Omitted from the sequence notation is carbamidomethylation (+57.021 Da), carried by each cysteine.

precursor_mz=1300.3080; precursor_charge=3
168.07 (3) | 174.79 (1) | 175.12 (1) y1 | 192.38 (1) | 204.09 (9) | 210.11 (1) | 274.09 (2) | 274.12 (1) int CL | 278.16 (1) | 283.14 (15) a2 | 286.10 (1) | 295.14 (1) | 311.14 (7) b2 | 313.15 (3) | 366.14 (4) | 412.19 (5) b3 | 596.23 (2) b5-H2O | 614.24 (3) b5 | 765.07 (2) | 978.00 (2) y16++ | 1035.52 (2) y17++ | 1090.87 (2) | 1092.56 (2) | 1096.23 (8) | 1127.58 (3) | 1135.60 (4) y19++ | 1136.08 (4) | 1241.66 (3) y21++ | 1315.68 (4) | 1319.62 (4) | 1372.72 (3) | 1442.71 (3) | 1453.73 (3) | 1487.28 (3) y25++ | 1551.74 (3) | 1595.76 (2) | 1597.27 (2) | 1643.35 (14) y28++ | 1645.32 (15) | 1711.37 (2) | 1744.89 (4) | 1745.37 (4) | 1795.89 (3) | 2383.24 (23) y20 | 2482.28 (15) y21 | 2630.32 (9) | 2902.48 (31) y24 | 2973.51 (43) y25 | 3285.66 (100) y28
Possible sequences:
1. FYTSDPSQACLFVLSLDTLDRDQLSPQYVHNLR - highly likely
Mods: only the fixed ones
Chemical formula: C173H264N46O55S
Calculated monoisotopic mass: 3897.8996 Da
Share of listed intensity explained: 72%
Cleavages seen: 11 of 32
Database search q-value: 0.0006
From protein: Exostosin-1 (EXT1, Q16394)
Protein positions: 143-175
Organism: Homo sapiens

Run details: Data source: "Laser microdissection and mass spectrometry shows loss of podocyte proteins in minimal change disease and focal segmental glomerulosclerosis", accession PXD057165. The specimen is from Homo sapiens. Sample conditions: material: kidney glomeruli (laser-microdissected, FFPE biopsy); clinical group: membranous nephropathy. Proteins were digested with trypsin. Recorded on Q Exactive.